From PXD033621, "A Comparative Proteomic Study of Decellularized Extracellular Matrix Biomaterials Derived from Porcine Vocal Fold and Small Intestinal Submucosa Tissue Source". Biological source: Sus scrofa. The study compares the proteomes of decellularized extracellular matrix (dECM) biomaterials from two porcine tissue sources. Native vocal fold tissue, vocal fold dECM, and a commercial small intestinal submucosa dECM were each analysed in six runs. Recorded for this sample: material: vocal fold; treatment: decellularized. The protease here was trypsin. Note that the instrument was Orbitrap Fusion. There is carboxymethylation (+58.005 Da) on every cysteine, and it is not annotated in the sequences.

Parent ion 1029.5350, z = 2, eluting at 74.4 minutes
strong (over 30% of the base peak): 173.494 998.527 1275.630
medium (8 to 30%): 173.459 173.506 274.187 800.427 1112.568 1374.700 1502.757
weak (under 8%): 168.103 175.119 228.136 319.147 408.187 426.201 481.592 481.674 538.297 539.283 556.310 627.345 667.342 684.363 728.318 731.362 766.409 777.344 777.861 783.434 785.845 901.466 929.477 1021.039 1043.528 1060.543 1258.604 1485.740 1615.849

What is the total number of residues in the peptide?
It contains 19 residues.

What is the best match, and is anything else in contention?
GVATNIQVYNPTPNSLDVR
Match confidence: 99%
Other candidates: none in contention

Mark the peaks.
175.119,y1
228.136,b3
274.187,y2
426.201,b5-NH3
538.297,b6-H2O
539.283,b6-NH3
556.310,b6
667.342,b7-NH3
684.363,b7
766.409,b8-NH3
783.434,b8
800.427,y7
901.466,y8
929.477,b9-NH3
998.527,y9
1060.543,b10
1112.568,y10
1258.604,y11-NH3
1275.630,y11
1374.700,y12
1485.740,y13-NH3
1502.757,y13
1615.849,y14

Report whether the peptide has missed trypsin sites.
Missed sites: 0.

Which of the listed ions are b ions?
b3, b6, b7, b8 and b10.

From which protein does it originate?
Collagen alpha-1(XII) chain (COL12A1, A0A4X1UX90), residues 1937 to 1955; number of other genes with the same peptide: 1.